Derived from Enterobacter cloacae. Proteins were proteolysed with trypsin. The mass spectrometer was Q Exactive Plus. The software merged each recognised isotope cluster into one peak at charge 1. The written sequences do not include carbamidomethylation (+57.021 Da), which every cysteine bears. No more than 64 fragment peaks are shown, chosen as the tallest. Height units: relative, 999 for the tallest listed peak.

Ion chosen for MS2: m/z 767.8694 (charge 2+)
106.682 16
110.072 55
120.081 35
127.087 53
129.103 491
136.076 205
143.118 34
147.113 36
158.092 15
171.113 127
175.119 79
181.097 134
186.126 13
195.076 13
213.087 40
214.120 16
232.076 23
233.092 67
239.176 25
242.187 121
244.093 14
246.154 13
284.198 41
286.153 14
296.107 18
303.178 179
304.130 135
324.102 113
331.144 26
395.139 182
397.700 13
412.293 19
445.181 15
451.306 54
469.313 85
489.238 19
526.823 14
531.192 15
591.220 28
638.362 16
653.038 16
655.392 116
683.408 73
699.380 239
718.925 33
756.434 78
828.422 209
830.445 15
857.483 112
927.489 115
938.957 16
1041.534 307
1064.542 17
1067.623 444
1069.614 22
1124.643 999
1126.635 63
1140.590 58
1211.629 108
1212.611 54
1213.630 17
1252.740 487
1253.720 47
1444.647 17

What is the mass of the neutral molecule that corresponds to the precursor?
It is 1533.724 Da, since (m/z − 1.00728) × 2 gives that value.

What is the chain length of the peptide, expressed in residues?
13 residues.

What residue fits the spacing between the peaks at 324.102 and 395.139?
The gap amounts to 71.037; the matching residue is alanine (A) at residue mass 71.037.

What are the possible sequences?
- YCAVNVEPIADQR - very strong, 99%

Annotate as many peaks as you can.
136.08 = imm Y, 158.09 = y1-NH3, 175.12 = y1, 286.15 = y2-NH3, 296.11 = a2, 303.18 = y2, 324.10 = b2, 331.14 = int. CAV, 395.14 = b3, 489.24 = y4, 591.22 = b5-NH3, 699.38 = y6, 828.42 = y7, 927.49 = y8, 1041.53 = y9, 1211.63 = y11